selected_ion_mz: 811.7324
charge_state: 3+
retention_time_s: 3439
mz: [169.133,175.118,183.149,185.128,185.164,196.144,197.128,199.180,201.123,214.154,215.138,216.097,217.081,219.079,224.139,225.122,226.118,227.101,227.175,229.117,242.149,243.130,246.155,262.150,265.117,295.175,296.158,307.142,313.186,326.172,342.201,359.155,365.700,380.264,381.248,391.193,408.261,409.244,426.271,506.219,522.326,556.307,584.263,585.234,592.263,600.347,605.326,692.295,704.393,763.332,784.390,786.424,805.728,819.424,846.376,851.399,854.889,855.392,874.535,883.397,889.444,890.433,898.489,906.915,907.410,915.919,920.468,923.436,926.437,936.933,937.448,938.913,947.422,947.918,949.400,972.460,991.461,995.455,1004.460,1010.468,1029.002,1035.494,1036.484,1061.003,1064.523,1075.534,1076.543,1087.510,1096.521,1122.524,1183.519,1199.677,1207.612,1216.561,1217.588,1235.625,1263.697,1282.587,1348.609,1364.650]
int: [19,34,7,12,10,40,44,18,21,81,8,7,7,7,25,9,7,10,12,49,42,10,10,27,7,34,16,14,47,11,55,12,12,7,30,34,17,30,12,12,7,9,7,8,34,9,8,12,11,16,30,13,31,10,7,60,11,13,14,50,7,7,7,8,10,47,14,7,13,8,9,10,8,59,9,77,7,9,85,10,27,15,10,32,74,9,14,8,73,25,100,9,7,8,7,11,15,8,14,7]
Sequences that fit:
1. QIAILEGGGRVEQATM[Oxidation]AWDESR (0.99)
Mods: oxidation on M16; Formula: C102H165N31O36S; Mass error: -0.0 ppm; Matched intensity: 54%; Backbone bonds with an ion: 12 of 21; Neutral mass: 2432.175 Da
Assignments:
* 175.118 = y1
* 262.150 = y2
* 391.193 = y3
* 506.219 = y4
* 692.295 = y5
* 763.332 = y6
* 854.889 = y15^2
* 883.397 = y16^2
* 947.918 = y17^2
* 1004.460 = y18^2
* 1061.003 = y19^2
* 1096.521 = y20^2
* 242.149 = b2
* 313.186 = b3
* 426.271 = b4
* 947.422 = y8-CH4SO
* 846.376 = y15-NH3^2
* 851.399 = y16-CH4SO^2
* 915.919 = y17-CH4SO^2
* 938.913 = y17-H2O^2
* 972.460 = y18-CH4SO^2
* 995.455 = y18-H2O^2
* 1029.002 = y19-CH4SO^2
* 1064.523 = y20-CH4SO^2
* 1087.510 = y20-H2O^2
* 224.139 = b2-H2O
* 225.122 = b2-NH3
* 295.175 = b3-H2O
* 296.158 = b3-NH3
* 408.261 = b4-H2O
* 409.244 = b4-NH3
* 522.326 = b5-NH3
* 214.154 = a2
* 805.728 = precursor-H2O^3
* 855.392 = y15^2+i

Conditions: Sample species: Moorella thermoacetica ATCC 39073. Sample conditions: strain: ATCC 39073; material: spores; treatment: sporulation at 55 °C; medium: meat liver agar; extract: total spore protein extract. Proteolysis was carried out with trypsin. Instrument and fragmentation method: Exactive Plus, HCD.